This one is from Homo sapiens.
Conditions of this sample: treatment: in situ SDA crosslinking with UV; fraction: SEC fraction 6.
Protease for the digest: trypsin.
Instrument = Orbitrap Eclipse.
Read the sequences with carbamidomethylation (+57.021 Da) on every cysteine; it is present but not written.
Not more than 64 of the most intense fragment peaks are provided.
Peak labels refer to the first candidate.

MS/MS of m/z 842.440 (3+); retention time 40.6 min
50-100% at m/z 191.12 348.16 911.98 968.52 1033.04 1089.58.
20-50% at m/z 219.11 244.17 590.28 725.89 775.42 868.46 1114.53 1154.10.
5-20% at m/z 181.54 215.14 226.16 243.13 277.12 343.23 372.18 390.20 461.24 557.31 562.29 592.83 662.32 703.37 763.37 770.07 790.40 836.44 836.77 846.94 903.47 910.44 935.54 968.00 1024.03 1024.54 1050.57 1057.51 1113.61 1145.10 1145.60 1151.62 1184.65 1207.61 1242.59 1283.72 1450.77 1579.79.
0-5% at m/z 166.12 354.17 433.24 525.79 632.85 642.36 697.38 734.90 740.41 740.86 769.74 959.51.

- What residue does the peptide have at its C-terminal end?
  K, lysine.

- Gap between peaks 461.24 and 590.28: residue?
  Taking the difference yields 129.04, in agreement with glutamate (E), residue mass 129.04.

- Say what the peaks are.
  191.12 (a2); 215.14 (internal LT); 219.11 (b2); 226.16 (y2-18); 243.13 (internal EL); 244.17 (y2); 277.12 (internal FE); 343.23 (y3); 348.16 (b3); 354.17 (internal ELE-18); 372.18 (internal ELE); 390.20 (internal FEL); 433.24 (a4); 461.24 (b4); 525.79 (y9^2+); 562.29 (a5); 590.28 (b5); 632.85 (y11^2+); 697.38 (y12^2+); 703.37 (b6); 725.89 (y13^2+); 769.74 (y20^3+); 770.07 (y20^3+ iso1); 775.42 (y14^2+); 790.40 (b7); 836.44 (precursor-18^3+); 836.77 (precursor-17^3+); 868.46 (y15^2+); 911.98 (y16^2+); 935.54 (y8); 959.51 (y17-18^2+); 968.52 (y17^2+); 1024.03 (y18-18^2+); 1024.54 (y18-17^2+); 1033.04 (y18^2+); 1050.57 (y9); 1089.58 (y19^2+); 1145.10 (y20-18^2+); 1145.60 (y20-17^2+); 1151.62 (y10); 1154.10 (y20^2+); 1450.77 (y13)

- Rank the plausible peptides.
  * AFELELSWVGELTN[Deamidated]GRHEIVPK, 99%